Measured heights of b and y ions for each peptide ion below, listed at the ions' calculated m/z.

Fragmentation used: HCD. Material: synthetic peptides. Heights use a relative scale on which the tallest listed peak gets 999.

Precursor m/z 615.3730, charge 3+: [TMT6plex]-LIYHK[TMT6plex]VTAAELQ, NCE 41
• 147.076	719 [y1]
• 260.160	160 [y2]
• 343.254	450 [b1]
• 378.734	380 [b4²⁺]
• 456.338	579 [b2]
• 557.363	649 [b5²⁺]
• 606.897	300 [b6²⁺]
• 619.402	999 [b3]
• 657.421	400 [b7²⁺]
• 692.939	490 [b8²⁺]
• 728.458	460 [b9²⁺]
• 756.461	190 [b4]
• 792.979	220 [b10²⁺]
• 1212.787	10 [b6]

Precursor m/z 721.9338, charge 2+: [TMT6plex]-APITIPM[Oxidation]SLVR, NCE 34
• 175.119	150 [y1]
• 301.207	999 [b1]
• 387.271	30 [y3]
• 398.260	20 [b2]
• 474.303	30 [y4]
• 511.344	50 [b3]
• 612.392	110 [b4]
• 718.392	60 [y6]
• 725.476	250 [b5]
• 831.476	10 [y7]
• 932.523	30 [y8]
• 1142.660	140 [y10]

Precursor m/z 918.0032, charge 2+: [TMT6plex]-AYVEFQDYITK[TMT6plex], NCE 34
• 301.207	939 [b1]
• 376.276	759 [y1]
• 464.271	999 [b2]
• 477.323	939 [y2]
• 563.339	589 [b3]
• 590.407	290 [y3]
• 692.382	639 [b4]
• 753.471	629 [y4]
• 839.450	220 [b5]
• 868.498	210 [y5]
• 967.509	130 [b6]
• 996.556	140 [y6]
• 1082.536	390 [b7]
• 1143.625	160 [y7]
• 1245.599	130 [b8]
• 1272.667	130 [y8]
• 1358.683	70 [b9]
• 1371.736	60 [y9]
• 1459.731	10 [b10]
• 1534.799	20 [y10]

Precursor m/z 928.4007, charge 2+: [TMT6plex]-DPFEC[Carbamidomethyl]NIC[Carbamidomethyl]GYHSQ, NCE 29
• 147.076	210 [y1]
• 234.108	270 [y2]
• 345.197	999 [b1]
• 371.167	470 [y3]
• 442.250	30 [b2]
• 534.231	50 [y4]
• 589.318	110 [b3]
• 591.252	90 [y5]
• 718.361	220 [b4]
• 751.283	110 [y6]
• 855.366	160 [b12²⁺]
• 864.367	60 [y7]
• 878.392	100 [b5]
• 978.410	30 [y8]
• 992.435	310 [b6]
• 1105.519	220 [b7]
• 1265.549	100 [b8]
• 1322.571	180 [b9]
• 1485.634	230 [b10]
• 1511.604	70 [y12]

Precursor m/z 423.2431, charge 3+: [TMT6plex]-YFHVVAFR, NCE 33
• 175.119	170 [y1]
• 322.187	50 [y2]
• 339.184	330 [b3²⁺]
• 364.714	30 [y6²⁺]
• 388.718	40 [b4²⁺]
• 393.234	599 [b1]
• 438.248	20 [y7²⁺]
• 492.293	819 [y4]
• 540.302	999 [b2]
• 591.361	360 [y5]
• 677.361	300 [b3]
• 728.420	30 [y6]
• 875.489	10 [y7]

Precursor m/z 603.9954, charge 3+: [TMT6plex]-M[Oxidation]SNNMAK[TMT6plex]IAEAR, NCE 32
• 175.119	280 [y1]
• 246.156	999 [y2]
• 375.199	50 [y3]
• 377.206	40 [b1]
• 446.236	40 [y4]
• 458.793	40 [y6²⁺]
• 494.311	50 [y7²⁺]
• 559.320	150 [y5]
• 559.831	40 [y8²⁺]
• 616.853	30 [y9²⁺]
• 626.333	140 [b7²⁺]
• 673.874	280 [y10²⁺]
• 682.875	100 [b8²⁺]
• 692.323	60 [b4]
• 717.390	260 [y11²⁺]
• 718.394	140 [b9²⁺]
• 782.915	619 [b10²⁺]
• 818.434	190 [b11²⁺]
• 916.578	30 [y6]
• 987.615	20 [y7]
• 1433.773	10 [y11]

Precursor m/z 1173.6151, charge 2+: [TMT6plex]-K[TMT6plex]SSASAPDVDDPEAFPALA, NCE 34
• 203.139	110 [y2]
• 274.176	30 [y3]
• 371.229	370 [y4]
• 518.297	100 [y5]
• 587.428	70 [b1]
• 651.377	100 [b9²⁺]
• 674.460	30 [b2]
• 708.890	250 [b10²⁺]
• 761.492	30 [b3]
• 766.404	999 [b11²⁺]
• 814.930	70 [b12²⁺]
• 815.430	90 [y8]
• 832.529	60 [b4]
• 879.452	430 [b13²⁺]
• 914.970	330 [b14²⁺]
• 919.561	100 [b5]
• 988.504	100 [b15²⁺]
• 990.598	220 [b6]
• 1072.549	10 [b17²⁺]
• 1202.678	90 [b8]
• 1301.747	30 [b9]
• 1416.773	80 [b10]
• 1531.800	200 [b11]
• 1757.896	20 [b13]
• 1828.933	20 [b14]
• 1976.001	20 [b15]

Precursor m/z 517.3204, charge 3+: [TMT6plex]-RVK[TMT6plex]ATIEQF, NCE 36
• 166.086	310 [y1]
• 193.639	30 [b1²⁺]
• 294.145	30 [y2]
• 386.271	30 [b1]
• 421.802	20 [b3²⁺]
• 457.321	40 [b4²⁺]
• 485.340	90 [b2]
• 507.845	280 [b5²⁺]
• 564.387	220 [b6²⁺]
• 628.908	999 [b7²⁺]
• 692.937	220 [b8²⁺]
• 1014.682	20 [b5]
• 1256.809	30 [b7]

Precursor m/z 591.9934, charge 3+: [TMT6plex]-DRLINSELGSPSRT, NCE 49
• 120.066	61 [y1]
• 230.629	61 [y4²⁺]
• 251.153	999 [b2²⁺]
• 276.167	71 [y2]
• 307.695	101 [b3²⁺]
• 345.197	525 [b1]
• 359.198	242 [y7²⁺]
• 363.199	81 [y3]
• 364.237	71 [b4²⁺]
• 421.258	192 [b5²⁺]
• 460.251	202 [y4]
• 464.774	182 [b6²⁺]
• 467.235	20 [y9²⁺]
• 501.298	101 [b2]
• 529.296	555 [b7²⁺]
• 547.283	50 [y5]
• 585.838	81 [b8²⁺]
• 604.305	232 [y6]
• 614.348	161 [b9²⁺]
• 657.864	20 [b10²⁺]
• 715.392	10 [y13²⁺]
• 717.389	101 [y7]
• 841.509	30 [b5]
• 846.432	20 [y8]
• 928.541	10 [b6]
• 933.464	30 [y9]
• 1047.506	10 [y10]
• 1057.584	61 [b7]
• 1160.591	20 [y11]
• 1227.689	10 [b9]

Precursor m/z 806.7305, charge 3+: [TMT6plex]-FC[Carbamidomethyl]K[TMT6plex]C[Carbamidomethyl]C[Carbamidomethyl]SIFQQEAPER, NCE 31
• 175.119	553 [y1]
• 377.239	106 [b1]
• 401.214	276 [y3]
• 447.767	128 [b3²⁺]
• 472.251	765 [y4]
• 527.783	128 [b4²⁺]
• 537.269	64 [b2]
• 601.294	170 [y5]
• 607.798	191 [b5²⁺]
• 651.314	553 [b6²⁺]
• 707.856	765 [b7²⁺]
• 729.353	213 [y6]
• 781.390	489 [b8²⁺]
• 845.419	468 [b9²⁺]
• 857.411	255 [y7]
• 909.449	404 [b10²⁺]
• 941.461	85 [y13²⁺]
• 973.970	999 [b11²⁺]
• 1004.480	489 [y8]
• 1009.489	595 [b12²⁺]
• 1021.476	276 [y14²⁺]
• 1117.564	149 [y9]
• 1122.536	361 [b14²⁺]
• 1204.596	170 [y10]
• 1364.626	85 [y11]
• 1414.705	42 [b7]
• 1524.657	42 [y12]

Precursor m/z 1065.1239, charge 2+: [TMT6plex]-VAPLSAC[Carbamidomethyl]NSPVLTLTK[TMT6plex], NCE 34
• 329.239	649 [b1]
• 376.276	350 [y1]
• 400.276	999 [b2]
• 477.323	290 [y2]
• 497.328	50 [b3]
• 590.407	230 [y3]
• 610.413	190 [b4]
• 691.455	290 [y4]
• 697.445	180 [b5]
• 768.482	130 [b6]
• 804.539	200 [y5]
• 865.490	150 [y14²⁺]
• 901.008	100 [y15²⁺]
• 903.608	20 [y6]
• 928.512	70 [b7]
• 1000.660	410 [y7]
• 1042.555	130 [b8]
• 1087.692	130 [y8]
• 1129.587	180 [b9]
• 1201.735	90 [y9]
• 1325.708	70 [b11]
• 1361.766	110 [y10]
• 1432.803	80 [y11]
• 1438.793	70 [b12]
• 1519.835	80 [y12]
• 1539.840	40 [b13]
• 1632.919	10 [y13]
• 1652.924	20 [b14]
• 1729.972	120 [y14]
• 1801.009	40 [y15]

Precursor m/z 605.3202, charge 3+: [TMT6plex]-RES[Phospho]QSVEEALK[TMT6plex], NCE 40
• 193.639	140 [b1²⁺]
• 245.184	20 [y2²⁺]
• 258.161	140 [b2²⁺]
• 341.660	30 [b3²⁺]
• 376.276	999 [y1]
• 386.271	70 [b1]
• 449.205	40 [b5²⁺]
• 489.360	480 [y2]
• 515.314	70 [b2]
• 560.397	410 [y3]
• 563.261	70 [b7²⁺]
• 627.782	30 [b8²⁺]
• 689.440	240 [y4]
• 818.482	240 [y5]
• 917.551	70 [y6]
• 1004.583	40 [y7]